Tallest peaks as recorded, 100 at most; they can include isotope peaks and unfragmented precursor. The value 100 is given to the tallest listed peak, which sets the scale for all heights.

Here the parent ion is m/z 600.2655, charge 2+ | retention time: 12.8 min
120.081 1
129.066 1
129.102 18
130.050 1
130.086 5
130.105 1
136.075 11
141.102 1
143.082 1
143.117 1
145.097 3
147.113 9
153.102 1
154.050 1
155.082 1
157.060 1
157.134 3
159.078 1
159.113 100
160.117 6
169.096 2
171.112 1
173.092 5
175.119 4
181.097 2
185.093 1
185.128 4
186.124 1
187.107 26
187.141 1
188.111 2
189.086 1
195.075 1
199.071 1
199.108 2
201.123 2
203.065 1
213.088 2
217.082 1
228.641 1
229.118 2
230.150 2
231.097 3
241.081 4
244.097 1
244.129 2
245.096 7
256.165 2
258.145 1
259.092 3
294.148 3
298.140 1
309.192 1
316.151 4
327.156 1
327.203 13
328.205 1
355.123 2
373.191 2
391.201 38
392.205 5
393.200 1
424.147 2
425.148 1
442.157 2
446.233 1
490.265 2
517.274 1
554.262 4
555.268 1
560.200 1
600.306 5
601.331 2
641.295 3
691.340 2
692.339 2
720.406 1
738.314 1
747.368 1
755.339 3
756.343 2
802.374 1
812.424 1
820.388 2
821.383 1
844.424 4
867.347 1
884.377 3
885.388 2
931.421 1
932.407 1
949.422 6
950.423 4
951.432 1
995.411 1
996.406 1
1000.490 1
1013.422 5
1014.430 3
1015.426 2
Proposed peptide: SVEENSYPM[Oxidation]K
Estimated probability: 99%
Not ruled out: none
Mods: oxidation on M9
Precursor mass error: -1.0 ppm
Matched intensity: 79%
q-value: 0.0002
Order taken from the database: S1-V2
Fragment matches:
y1	147.11
y2	294.15
y3	391.20
y4	554.26
y5	641.30
y6	755.34
y7	884.38
y8	1013.42
b2	187.11
b3	316.15
y1-H2O	129.10
y1-NH3	130.09
y2-CH4SO	230.15
y3-CH4SO	327.20
y3-H2O	373.19
y4-CH4SO	490.27
y6-CH4SO	691.34
y6-NH3	738.31
y7-CH4SO	820.39
y7-NH3	867.35
y8-CH4SO	949.42
y8-H2O	995.41
b2-H2O	169.10
b3-H2O	298.14
a2	159.11
internal VE-CO	201.12
internal VE	229.12
internal EE-CO	231.10
internal EE-H2O	241.08
internal PM[Oxidation]	245.10
internal EE	259.09
imm. Y	136.08
y1-H2O isotope	130.11
a2 isotope	160.12
b2 isotope	188.11
y3-CH4SO isotope	328.21
y3 isotope	392.21
y4 isotope	555.27
y6-CH4SO isotope	692.34
y6 isotope	756.34
y7 isotope	885.39
y8-CH4SO isotope	950.42
y8-CH4SO 2nd isotope	951.43
y8-H2O isotope	996.41
y8 isotope	1014.43
y8 2nd isotope	1015.43

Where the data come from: The proteins had been digested by trypsin. Fragment spectra were generated by HCD and measured on Q Exactive HF.